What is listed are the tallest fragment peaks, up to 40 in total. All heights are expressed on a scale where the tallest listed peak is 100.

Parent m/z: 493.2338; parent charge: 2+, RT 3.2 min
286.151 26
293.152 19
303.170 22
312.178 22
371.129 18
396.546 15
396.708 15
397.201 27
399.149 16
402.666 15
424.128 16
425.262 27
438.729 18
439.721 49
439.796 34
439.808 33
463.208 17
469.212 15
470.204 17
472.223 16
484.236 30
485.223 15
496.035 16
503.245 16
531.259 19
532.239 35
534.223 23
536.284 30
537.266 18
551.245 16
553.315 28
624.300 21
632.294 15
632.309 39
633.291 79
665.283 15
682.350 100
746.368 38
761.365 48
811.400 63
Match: SSEEQLHR
Conf.: high, 99%
Modifications: none
Formula: C39H64N14O16
Monoisotopic mass: 984.4625 Da
Mass error: -9.6 ppm
Bond coverage: 5 of 7
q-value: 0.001
Precursor neutral mass: 984.453 Da
Order taken from the database: H7-R8
Marked peaks:
312.178 y2
397.201 y6-H2O^2
425.262 y3
484.236 precursor-H2O^2
536.284 y4-NH3
553.315 y4
682.350 y5
811.400 y6

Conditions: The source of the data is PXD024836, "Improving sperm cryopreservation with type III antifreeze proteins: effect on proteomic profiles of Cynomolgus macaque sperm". The sample: organism: Macaca fascicularis; material: sperm. Proteolytic enzyme: trypsin. The data come from timsTOF Pro.